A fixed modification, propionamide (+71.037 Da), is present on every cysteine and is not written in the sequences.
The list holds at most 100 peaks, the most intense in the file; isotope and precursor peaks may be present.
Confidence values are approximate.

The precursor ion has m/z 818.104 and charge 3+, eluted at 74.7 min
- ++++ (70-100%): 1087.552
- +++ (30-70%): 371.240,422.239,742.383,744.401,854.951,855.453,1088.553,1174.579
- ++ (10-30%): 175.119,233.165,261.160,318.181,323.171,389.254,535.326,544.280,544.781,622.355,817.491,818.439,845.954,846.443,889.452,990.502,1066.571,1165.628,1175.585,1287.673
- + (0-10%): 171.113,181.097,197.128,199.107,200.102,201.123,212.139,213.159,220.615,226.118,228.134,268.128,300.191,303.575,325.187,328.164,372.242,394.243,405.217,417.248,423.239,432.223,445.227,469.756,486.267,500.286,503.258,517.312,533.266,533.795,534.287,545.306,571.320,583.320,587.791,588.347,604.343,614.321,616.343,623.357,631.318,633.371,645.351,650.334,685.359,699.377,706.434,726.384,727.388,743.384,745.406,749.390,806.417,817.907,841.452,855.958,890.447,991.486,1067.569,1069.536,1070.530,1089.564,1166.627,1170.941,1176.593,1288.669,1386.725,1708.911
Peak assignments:
175.12 → y1 +R
371.24 → y3 +PV
486.27 → y4 +D
614.32 → y5 +Q
685.36 → y6 +A
742.38 → y7 +G
889.45 → y8 +F
445.23 → y8(2+)
990.50 → y9 +T
1087.55 → y10 +P
544.28 → y10(2+)
1174.58 → y11 +S
587.79 → y11(2+)
1287.67 → y12 +L
1386.73 → y13 +V
806.42 → y15(2+) +PQ
1708.91 → y16 +P
854.95 → y16(2+)
261.16 → b2 +IF
318.18 → b3 +G
417.25 → b4 +V
545.31 → b6 +GA
616.34 → b7 +A
744.40 → b8 +Q
841.45 → b9 +P
1066.57 → b11 +PQ
1165.63 → b12 +V
1069.54 → y10-H2O
749.39 → y14-NH3(2+)
845.95 → y16-H2O(2+)
846.44 → y16-NH3(2+)
726.38 → b8-H2O
233.17 → a2
389.25 → a4
517.31 → a6
588.35 → a7
171.11 → int. PT-CO
181.10 → int. PT-H2O
197.13 → int. PV
199.11 → int. PT
200.10 → int. AQ
201.12 → int. LS
213.16 → int. VL
226.12 → int. QP
228.13 → int. QV
300.19 → int. VLS
323.17 → int. QPP
325.19 → int. PQV
422.24 → int. PPQV
535.33 → int. PPQVL
622.36 → int. PPQVLS
372.24 → y3 13C
423.24 → int. PPQV 13C
544.78 → y10(2+) 13C
623.36 → int. PPQVLS 13C
727.39 → b8-H2O 13C
743.38 → y7 13C
745.41 → b8 13C
855.45 → y16(2+) 13C
855.96 → y16(2+) 13C2
890.45 → y8 13C
1067.57 → b11 13C
1070.53 → y10-H2O 13C
1088.55 → y10 13C
1089.56 → y10 13C2
1166.63 → b12 13C
1175.59 → y11 13C
1176.59 → y11 13C2
1288.67 → y12 13C
ID: IFGVGAAQPPQVLSPTFGAQDPVR, near certain
PTMs: none
Elemental formula: C112H174N30O32
Calculated monoisotopic mass: 2451.2910 Da
Explained intensity: 85%
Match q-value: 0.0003
From protein: Secernin-2 (SCRN2, F1N3R0)
Species: Bos taurus
Precursor neutral mass: 2451.290 Da
Order not fixed by the main ion series: I1-F2, G5-A6, P10-Q11, P22-V23

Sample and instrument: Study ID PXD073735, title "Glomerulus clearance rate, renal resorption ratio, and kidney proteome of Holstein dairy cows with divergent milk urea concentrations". The biological material was derived from Bos taurus. Sample conditions: strain: German Holstein; material: kidney cortex and medulla; medium: total mixed ration, 15% crude protein. Proteins were subjected to digestion with trypsin. Spectra were acquired on Q Exactive HF.